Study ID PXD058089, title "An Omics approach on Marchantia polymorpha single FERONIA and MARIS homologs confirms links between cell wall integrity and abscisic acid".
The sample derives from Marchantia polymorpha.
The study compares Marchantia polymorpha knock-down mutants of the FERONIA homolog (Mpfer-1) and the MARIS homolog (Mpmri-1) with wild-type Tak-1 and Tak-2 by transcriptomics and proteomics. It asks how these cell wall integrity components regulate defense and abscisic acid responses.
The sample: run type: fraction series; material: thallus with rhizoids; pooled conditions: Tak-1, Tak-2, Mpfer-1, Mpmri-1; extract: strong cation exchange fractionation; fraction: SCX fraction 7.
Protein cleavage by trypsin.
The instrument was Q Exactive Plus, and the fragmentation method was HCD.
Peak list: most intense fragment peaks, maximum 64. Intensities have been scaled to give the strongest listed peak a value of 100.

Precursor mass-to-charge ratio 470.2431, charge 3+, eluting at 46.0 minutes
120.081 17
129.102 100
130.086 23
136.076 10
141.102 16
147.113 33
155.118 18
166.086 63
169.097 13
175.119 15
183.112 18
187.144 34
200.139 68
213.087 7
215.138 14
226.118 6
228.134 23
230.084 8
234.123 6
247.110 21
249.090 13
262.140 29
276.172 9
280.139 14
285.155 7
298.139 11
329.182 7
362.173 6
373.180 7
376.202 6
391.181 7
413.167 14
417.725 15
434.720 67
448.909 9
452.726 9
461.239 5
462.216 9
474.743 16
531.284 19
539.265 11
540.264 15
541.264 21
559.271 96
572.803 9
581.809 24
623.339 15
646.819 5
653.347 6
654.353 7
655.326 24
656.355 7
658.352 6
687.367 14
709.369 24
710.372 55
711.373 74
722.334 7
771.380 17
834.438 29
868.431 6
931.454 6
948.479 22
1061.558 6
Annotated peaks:
  147.113 y1
  262.140 y2
  391.181 y3
  462.216 y4
  559.271 y5
  280.139 y5++
  687.367 y6
  834.438 y7
  417.725 y7++
  948.479 y8
  474.743 y8++
  1061.558 y9
  531.284 y9++
  581.809 y10++
  655.326 y11++
  247.110 b2
  461.239 b4
  129.102 y1-H2O
  130.086 y1-NH3
  541.264 y5-H2O
  931.454 y8-NH3
  572.803 y10-H2O++
  646.819 y11-NH3++
  183.112 b2-CH4SO
  658.352 b6-CH4SO
  448.909 parent-CH4SO+++
  298.139 int. PAE
  329.182 int. TLN
  362.173 int. M(+15.99)TL
  413.167 int. PAED
  120.081 immonium F
Interpretation: VM(+15.99)TLNFKPAEDK
Confidence: 0.99
Modifications: oxidation on M2
Elemental formula: C62H101N15O20S
Precursor error: +0.5 ppm
Bonds covered: 11 of 11
Observed mass: 1407.707 Da